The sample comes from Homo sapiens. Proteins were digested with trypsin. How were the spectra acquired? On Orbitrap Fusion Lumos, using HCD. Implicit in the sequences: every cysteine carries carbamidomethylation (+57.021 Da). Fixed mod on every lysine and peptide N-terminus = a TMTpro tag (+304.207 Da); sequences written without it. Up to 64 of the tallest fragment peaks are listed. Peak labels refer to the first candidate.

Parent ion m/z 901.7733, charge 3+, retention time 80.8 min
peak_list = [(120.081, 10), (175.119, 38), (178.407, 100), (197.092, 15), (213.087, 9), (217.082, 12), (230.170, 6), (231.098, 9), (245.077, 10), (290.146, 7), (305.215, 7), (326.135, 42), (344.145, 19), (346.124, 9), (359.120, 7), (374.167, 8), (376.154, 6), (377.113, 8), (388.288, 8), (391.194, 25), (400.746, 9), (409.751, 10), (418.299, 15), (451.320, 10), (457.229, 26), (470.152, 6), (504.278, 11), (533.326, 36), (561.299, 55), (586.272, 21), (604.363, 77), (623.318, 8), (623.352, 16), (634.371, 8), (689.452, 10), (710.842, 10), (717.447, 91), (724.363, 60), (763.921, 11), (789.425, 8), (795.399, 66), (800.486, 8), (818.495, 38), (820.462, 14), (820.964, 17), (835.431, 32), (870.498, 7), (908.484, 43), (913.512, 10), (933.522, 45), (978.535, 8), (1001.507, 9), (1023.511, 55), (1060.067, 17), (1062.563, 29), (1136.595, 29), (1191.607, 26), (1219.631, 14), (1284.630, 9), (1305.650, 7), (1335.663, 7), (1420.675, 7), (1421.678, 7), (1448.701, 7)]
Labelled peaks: {"y1 +R": 175.119, "y2 +D": 290.146, "y3 +T": 391.194, "y4 +L": 504.278, "y5 +G": 561.299, "y6 +Y": 724.363, "y7 +A": 795.399, "y8 +L": 908.484, "y9 +D": 1023.511, "y10 +L": 1136.595, "b1 +L": 418.299, "b2 +D": 533.326, "b3 +A": 604.363, "b4 +I": 717.447, "b5 +T": 818.495, "b6 +D": 933.522, "b7 +E": 1062.563, "b8 +E": 1191.607, "b9 +N": 1305.650, "b10 +D": 1420.675, "y3-NH3": 374.167, "y11-CH4SO": 1219.631, "y13-CH4SO": 1448.701, "b5-H2O": 800.486, "a4": 689.452, "internal TD": 217.082, "internal DE": 245.077, "internal TDE": 346.124, "internal END": 359.120, "internal DM(ox)L": 376.154, "internal NDM(ox)": 377.113, "tag ion": 305.215, "b10+i": 1421.678}
Plausible peptides:
* LDAITDEENDM(ox)LDLAYGLTDR (near certain, 99%)
Elemental formula: C108[13C]7H184N26[15N]2O44S; Theoretical neutral mass: 2702.2917 Da; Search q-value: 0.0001; Source protein: Adrenodoxin, mitochondrial (FDX1, P10109); Position in protein: 127-147; Stretches of unproven order: none